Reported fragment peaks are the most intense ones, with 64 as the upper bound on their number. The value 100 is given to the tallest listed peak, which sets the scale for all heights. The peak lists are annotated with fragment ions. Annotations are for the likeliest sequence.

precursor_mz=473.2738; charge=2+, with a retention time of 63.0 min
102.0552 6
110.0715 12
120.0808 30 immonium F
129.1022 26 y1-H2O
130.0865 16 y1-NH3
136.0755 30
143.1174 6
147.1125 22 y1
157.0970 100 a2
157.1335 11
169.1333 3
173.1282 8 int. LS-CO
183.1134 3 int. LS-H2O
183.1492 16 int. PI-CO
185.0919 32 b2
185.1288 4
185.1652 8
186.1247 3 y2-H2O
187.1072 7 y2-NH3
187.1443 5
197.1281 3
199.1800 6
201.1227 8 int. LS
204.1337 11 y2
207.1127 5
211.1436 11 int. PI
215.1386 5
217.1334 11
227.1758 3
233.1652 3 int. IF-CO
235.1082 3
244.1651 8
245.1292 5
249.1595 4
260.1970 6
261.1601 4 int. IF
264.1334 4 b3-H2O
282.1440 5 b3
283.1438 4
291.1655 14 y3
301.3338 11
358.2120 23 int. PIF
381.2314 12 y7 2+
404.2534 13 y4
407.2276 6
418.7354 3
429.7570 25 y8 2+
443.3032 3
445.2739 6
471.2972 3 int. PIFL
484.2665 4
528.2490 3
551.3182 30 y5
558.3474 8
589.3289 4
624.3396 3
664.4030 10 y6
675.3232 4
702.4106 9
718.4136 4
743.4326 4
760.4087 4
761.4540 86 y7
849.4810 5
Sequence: SPPIFLSGK, 0.99
Modifications: none; Formula: C45H72N10O12; Error: -0.1 ppm; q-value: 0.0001; Species: Mus musculus; Residues the ladder does not order: none

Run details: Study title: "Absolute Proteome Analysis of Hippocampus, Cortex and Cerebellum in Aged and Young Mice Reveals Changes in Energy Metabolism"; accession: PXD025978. Species: Mus musculus. The sample: strain: C57BL/10J; extract: SDS lysate, MED FASP LysC and trypsin digest. Proteolysis was carried out with trypsin. Spectra were acquired by HCD fragmentation; the instrument was Q Exactive HF.